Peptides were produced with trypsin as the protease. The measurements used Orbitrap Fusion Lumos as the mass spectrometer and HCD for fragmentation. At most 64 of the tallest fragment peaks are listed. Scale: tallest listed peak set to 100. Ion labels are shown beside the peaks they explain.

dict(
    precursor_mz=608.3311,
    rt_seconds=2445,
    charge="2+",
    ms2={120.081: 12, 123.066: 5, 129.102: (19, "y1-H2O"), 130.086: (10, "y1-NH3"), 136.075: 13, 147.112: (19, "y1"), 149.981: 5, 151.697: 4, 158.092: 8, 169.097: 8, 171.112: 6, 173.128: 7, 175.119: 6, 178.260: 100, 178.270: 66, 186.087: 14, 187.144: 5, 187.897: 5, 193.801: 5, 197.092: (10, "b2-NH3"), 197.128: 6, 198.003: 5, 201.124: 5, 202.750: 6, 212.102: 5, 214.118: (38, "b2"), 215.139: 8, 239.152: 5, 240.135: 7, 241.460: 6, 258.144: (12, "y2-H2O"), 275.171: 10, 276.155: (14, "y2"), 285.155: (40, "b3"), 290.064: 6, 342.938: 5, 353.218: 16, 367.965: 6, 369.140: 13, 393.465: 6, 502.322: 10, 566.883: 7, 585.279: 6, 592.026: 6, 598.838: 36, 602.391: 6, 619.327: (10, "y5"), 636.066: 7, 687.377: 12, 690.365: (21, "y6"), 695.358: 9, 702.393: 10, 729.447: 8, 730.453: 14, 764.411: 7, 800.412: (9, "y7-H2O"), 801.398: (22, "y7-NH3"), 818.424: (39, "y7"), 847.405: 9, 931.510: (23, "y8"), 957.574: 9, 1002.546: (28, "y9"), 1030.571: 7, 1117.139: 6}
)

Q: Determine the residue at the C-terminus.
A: K (lysine).

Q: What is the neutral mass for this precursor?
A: 1214.648 Da [(m/z − 1.00728) × 2].

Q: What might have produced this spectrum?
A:
#1 VNALQAELTEK (prob. 0.99)